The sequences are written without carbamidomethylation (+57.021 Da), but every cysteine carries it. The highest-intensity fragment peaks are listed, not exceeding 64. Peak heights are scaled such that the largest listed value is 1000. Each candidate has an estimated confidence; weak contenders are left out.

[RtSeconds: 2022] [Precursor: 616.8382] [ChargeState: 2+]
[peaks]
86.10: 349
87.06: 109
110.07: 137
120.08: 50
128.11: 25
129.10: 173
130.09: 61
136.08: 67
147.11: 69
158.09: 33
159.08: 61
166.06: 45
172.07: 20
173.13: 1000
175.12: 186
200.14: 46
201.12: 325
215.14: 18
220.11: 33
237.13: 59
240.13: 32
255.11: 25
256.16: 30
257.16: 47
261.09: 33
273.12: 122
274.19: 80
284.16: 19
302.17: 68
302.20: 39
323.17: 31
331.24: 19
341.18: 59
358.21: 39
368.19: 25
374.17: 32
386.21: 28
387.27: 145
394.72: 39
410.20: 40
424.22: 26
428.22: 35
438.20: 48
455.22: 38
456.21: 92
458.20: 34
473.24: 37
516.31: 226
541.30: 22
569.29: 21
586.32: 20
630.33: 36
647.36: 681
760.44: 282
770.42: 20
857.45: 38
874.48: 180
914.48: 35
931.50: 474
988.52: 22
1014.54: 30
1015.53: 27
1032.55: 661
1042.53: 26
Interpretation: SLTGNIMEIVR (confidence 0.99)
Modified residues: none
Mass error: +1.9 ppm
Backbone bonds with an ion: 9 of 10
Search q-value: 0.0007
Precursor neutral mass: 1231.662 Da
Termini: one end was not made by the enzyme
Order not fixed by the main ion series: S1-L2
Assignments: 86.10 immonium L/I, 87.06 immonium N, 158.09 y1-NH3, 159.08 internal TG, 172.07 internal GN, 173.13 a2, 175.12 y1, 201.12 b2, 215.14 internal LT, 255.11 internal TGN-H2O, 257.16 y2-NH3, 261.09 internal ME, 273.12 internal TGN, 274.19 y2, 284.16 b3-H2O, 302.17 b3, 341.18 b4-H2O, 374.17 internal IME, 386.21 internal LTGN, 387.27 y3, 455.22 b5-H2O, 456.21 b5-NH3, 473.24 b5, 516.31 y4, 569.29 b6-NH3, 586.32 b6, 630.33 y5-NH3, 647.36 y5, 760.44 y6, 857.45 y7-NH3, 874.48 y7, 914.48 y8-NH3, 931.50 y8, 1014.54 y9-H2O, 1015.53 y9-NH3, 1032.55 y9

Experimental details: Material from Ursus arctos arctos was analysed. Experimental condition: material: blood plasma (EDTA); extract: 50K MWCO filter permeate. Cleavage enzyme: trypsin. Note that the data were acquired on Q Exactive HF with HCD fragmentation.